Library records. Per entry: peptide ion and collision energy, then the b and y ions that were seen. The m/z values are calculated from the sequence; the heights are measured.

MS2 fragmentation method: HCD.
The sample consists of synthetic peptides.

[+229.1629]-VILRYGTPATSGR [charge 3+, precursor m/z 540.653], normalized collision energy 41
175.119 559 y1
232.140 100 y2
294.659 330 y6 2+
319.172 120 y3
329.239 490 b1
345.182 20 y7 2+
356.258 360 b4 2+
420.220 310 y4
437.789 20 b5 2+
442.323 749 b2
466.300 60 b6 2+
491.257 370 y5
516.824 390 b7 2+
533.275 50 y10 2+
555.407 340 b3
565.350 70 b8 2+
588.310 999 y6
589.817 70 y11 2+
600.869 230 b9 2+
646.359 170 y12 2+
651.393 130 b10 2+
689.358 80 y7
694.909 90 b11 2+
723.419 170 b12 2+
746.379 260 y8
909.442 250 y9

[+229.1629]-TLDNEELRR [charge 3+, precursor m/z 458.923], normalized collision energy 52
166.114 20 y2 2+
175.119 999 y1
331.220 679 y2
351.698 20 y5 2+
408.720 40 y6 2+
444.302 250 b2
559.329 420 b3
573.347 20 y4
673.372 60 b4

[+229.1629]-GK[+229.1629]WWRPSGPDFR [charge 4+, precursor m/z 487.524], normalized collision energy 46
175.119 390 y1
267.637 20 y4 2+
287.192 40 b1
322.187 999 y2
322.728 110 b2 2+
415.768 130 b3 2+
437.214 30 y3
452.936 10 b7 3+
471.943 20 b8 3+
508.808 60 b4 2+
534.267 20 y4
542.637 30 b10 3+
586.858 10 b5 2+
591.289 50 y5
678.321 80 y6
775.373 170 y7

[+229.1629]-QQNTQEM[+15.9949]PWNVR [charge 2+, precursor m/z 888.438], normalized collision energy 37
175.119 691 y1
274.187 181 y2
358.229 999 b1
388.230 138 y3
486.287 510 b2
574.310 42 y4
600.330 425 b3
671.362 659 y5
701.378 330 b4
818.398 64 y6
829.437 500 b5
947.440 21 y7
958.479 903 b6
1075.499 21 y8
1105.515 138 b7
1176.547 11 y9
1290.590 21 y10
1418.648 21 y11
1601.758 21 b11

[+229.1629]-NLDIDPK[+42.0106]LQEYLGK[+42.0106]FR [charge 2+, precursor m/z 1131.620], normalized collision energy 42
175.119 180 y1
322.187 70 y2
344.213 629 b1
457.297 180 b2
492.293 40 y3
549.314 110 y4
572.324 999 b3
662.398 70 y5
685.408 110 b4
800.435 579 b5
825.462 170 y6
897.488 30 b6
954.504 50 y7
1067.593 70 b7
1082.563 60 y8
1180.677 20 b8
1195.647 70 y9
1365.753 20 y10
1462.805 719 y11
1577.832 20 y12
1690.916 20 y13

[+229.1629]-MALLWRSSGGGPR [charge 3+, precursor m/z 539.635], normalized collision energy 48
175.119 569 y1
272.172 110 y2
329.193 50 y3
361.211 480 b1
386.215 60 y4
387.204 50 y8 2+
432.248 999 b2
443.236 130 y5
480.244 20 y9 2+
500.802 40 b6 2+
530.268 150 y6
536.786 20 y10 2+
545.332 789 b3
593.328 20 y11 2+
616.345 20 b9 2+
617.300 370 y7
628.847 40 y12 2+
644.855 40 b10 2+
658.416 260 b4
673.366 40 b11 2+

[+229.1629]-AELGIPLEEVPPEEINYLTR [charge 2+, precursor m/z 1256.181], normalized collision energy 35
175.119 50 y1
276.167 20 y2
301.207 100 b1
389.251 30 y3
430.250 300 b2
543.334 220 b3
552.314 20 y4
600.355 999 b4
616.320 20 y10 2+
666.357 30 y5
713.440 889 b5
779.441 80 y6
810.492 20 b6
908.484 100 y7
923.576 60 b7
1037.526 20 y8
1052.619 80 b8
1134.579 80 y9
1181.661 200 b9
1231.632 669 y10
1280.730 210 b10
1330.700 140 y11
1459.743 110 y12
1588.785 70 y13
1701.869 20 y14
1798.922 759 y15
1969.028 60 y17

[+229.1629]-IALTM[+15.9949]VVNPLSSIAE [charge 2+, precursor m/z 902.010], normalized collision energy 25
148.060 20 y1
219.098 90 y2
332.182 30 y3
343.254 30 b1
414.291 30 b2
419.214 40 y4
506.246 50 y5
527.375 50 b3
628.423 40 b4
716.383 190 y7
775.459 120 b5
830.425 60 y8
874.527 160 b6
973.595 549 b7
1087.638 999 b8
1297.775 80 b10
1384.807 30 b11

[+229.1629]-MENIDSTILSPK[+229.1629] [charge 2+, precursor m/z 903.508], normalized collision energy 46
361.211 629 b1
376.276 639 y1
473.328 999 y2
490.253 779 b2
560.361 220 y3
604.296 919 b3
673.445 50 y4
717.380 200 b4
832.407 739 b5
919.439 310 b6
1020.487 220 b7
1133.571 50 b8

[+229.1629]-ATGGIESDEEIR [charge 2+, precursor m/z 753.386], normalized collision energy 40
175.119 999 y1
288.203 529 y2
301.207 320 b1
402.255 190 b2
417.246 120 y3
459.276 80 b3
516.298 200 b4
546.288 400 y4
629.382 270 b5
748.347 160 y6
758.425 230 b6
845.457 50 b7
960.484 230 b8
1089.526 140 b9
1104.517 100 y10
1205.564 180 y11
1218.569 130 b10
1331.653 80 b11

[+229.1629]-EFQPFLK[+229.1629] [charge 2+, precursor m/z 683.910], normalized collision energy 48
359.213 999 b1
376.276 380 y1
489.360 180 y2
506.281 340 b2
634.340 240 b3
636.428 70 y3
731.393 20 b4
733.481 170 y4
878.461 20 b5

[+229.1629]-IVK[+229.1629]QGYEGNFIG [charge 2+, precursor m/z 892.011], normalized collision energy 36
189.123 10 y2
343.254 110 b1
442.323 60 b2
574.366 70 b6 2+
638.887 180 b7 2+
667.398 160 b8 2+
724.419 999 b9 2+
797.953 310 b10 2+
799.581 60 b3
854.495 70 b11 2+
927.639 40 b4
984.661 30 b5
1147.724 20 b6
1276.767 40 b7
1333.788 20 b8
1341.700 30 y10
1440.768 60 y11
1447.831 70 b9

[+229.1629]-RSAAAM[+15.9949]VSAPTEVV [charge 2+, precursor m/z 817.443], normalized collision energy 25
217.155 40 y2
346.197 10 y3
386.271 20 b1
466.763 10 b7 2+
510.279 20 b8 2+
544.298 260 y5
545.797 140 b9 2+
594.324 20 b10 2+
615.335 30 y6
644.848 90 b11 2+
686.415 20 b5
702.367 10 y7
709.369 849 b12 2+
758.903 999 b13 2+
833.450 20 b6
932.518 50 b7
1019.551 40 b8
1090.588 210 b9
1288.688 10 b11
1417.731 30 b12